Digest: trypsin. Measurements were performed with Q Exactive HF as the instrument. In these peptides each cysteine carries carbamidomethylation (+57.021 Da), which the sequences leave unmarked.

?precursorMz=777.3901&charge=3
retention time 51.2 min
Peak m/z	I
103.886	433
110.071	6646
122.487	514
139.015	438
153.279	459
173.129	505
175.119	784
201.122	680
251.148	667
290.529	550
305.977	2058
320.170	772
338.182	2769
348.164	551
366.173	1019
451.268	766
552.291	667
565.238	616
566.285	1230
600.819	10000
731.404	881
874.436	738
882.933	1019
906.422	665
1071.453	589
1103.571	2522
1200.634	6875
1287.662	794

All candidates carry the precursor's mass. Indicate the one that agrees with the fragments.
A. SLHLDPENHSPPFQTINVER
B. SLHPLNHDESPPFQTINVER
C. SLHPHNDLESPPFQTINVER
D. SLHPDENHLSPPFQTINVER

A: SLHLDPENHSPPFQTINVER. Matched b and y ions by option: 13 for A, 9 for B, 9 for C and 9 for D.

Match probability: 99%
Peak assignments: immonium H 110.071, a(2) 173.129, y(1) 175.119, b(2) 201.122, int(LH) 251.148, b(3)-H2O 320.170, b(3) 338.182, int(HLD) 366.173, b(4) 451.268, y(9)²⁺ 552.291, int(PENHS) 565.238, b(5) 566.285, y(10)²⁺ 600.819, y(6) 731.404, y(15)-NH3²⁺ 874.436, y(15)²⁺ 882.933, b(8) 906.422, y(9) 1103.571, y(10) 1200.634, y(11) 1287.662